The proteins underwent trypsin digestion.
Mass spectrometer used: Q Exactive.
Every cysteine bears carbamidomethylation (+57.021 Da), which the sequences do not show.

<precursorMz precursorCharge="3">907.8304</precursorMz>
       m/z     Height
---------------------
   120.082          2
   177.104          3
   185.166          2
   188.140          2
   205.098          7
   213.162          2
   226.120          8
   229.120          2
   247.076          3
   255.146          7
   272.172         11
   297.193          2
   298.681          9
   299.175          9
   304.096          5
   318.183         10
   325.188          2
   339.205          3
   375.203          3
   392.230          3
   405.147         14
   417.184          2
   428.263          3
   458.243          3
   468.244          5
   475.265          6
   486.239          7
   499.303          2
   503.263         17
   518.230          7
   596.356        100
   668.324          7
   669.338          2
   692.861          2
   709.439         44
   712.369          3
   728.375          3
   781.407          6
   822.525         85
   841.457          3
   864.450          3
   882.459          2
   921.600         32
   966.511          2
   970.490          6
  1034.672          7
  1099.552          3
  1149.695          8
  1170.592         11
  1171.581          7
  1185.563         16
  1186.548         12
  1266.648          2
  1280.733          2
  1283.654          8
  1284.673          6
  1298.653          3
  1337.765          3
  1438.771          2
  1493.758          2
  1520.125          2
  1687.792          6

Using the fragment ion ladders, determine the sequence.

Precursor neutral mass is 2720.469 Da (m/z 907.8304, charge state 3+).

With water plus a proton (19.018) as the starting point, the y ladder from the C-terminus reads:
y2 272.172: +253.154 = a mass that would fit P + R
y? 428.263: +156.091 = a mass that would fit R, or G + V
y? 499.303: +71.040 = A
y? 596.356: +97.053 = P
y? 709.439: +113.083 = L/I
y? 822.525: +113.086 = L/I
y? 921.600: +99.075 = V
y? 1034.672: +113.072 = L/I
y? 1149.695: +115.023 = D
y? 1280.733: +131.038 = M
y? 1337.765: +57.032 = G
What is left from the last y ion to MH+: 1383.71 = a stretch that the mass alone does not identify

The b ions, taken from the N-terminus, build up from a proton (1.007):
b2 205.098: +204.091 = a mass that would fit F + G
b3 318.183: +113.085 = L/I
b4 375.203: +57.020 = G
b5 503.263: +128.060 = Q
b7 728.375: +225.112 = a mass that would fit P + Q
b8 841.457: +113.082 = L/I
b9 970.490: +129.033 = E
b10 1099.552: +129.062 = E
b11 1170.592: +71.040 = A

From b 1170.592, y 1337.765 and the neutral mass: 214.13 = a mass that would fit L/I + T

Partial sequence: <204.091>LGQ<225.112>LEEA<214.13>GMDLVLLPA<156.091><253.154>. L = Leu or Ile.

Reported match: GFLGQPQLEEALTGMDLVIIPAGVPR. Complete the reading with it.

GF weighs 204.090, for the gap of 204.091.
PQ weighs 225.111, for the gap of 225.112.
LT weighs 214.132, for the gap of 214.13.
GV weighs 156.090, for the gap of 156.091.
PR weighs 253.154, for the gap of 253.154.
Whole peptide: calculated 2720.457 Da, measured 2720.469.

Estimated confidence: very strong
Peak labels: 120.082 -> immonium F; 177.104 -> a2; 185.166 -> LV-CO internal; 205.098 -> b2; 213.162 -> LV internal; 226.120 -> QP internal; 229.120 -> DL internal; 247.076 -> MD internal; 255.146 -> y2-NH3; 272.172 -> y2; 298.681 -> y6^2; 299.175 -> LGQ internal; 304.096 -> GMD internal; 318.183 -> b3; 325.188 -> PAGV internal; 339.205 -> PQL internal; 375.203 -> b4; 405.147 -> TGMD internal; 417.184 -> GMDL internal; 428.263 -> y4; 468.244 -> PQLE internal; 475.265 -> a5; 486.239 -> b5-NH3; 499.303 -> y5; 503.263 -> b5; 596.356 -> y6; 668.324 -> PQLEEA internal; 709.439 -> y7; 728.375 -> b7; 822.525 -> y8; 841.457 -> b8; 921.600 -> y9; 970.490 -> b9; 1034.672 -> y10; 1099.552 -> b10; 1149.695 -> y11; 1170.592 -> b11; 1266.648 -> b12-NH3; 1280.733 -> y12; 1283.654 -> b12; 1337.765 -> y13; 1687.792 -> b16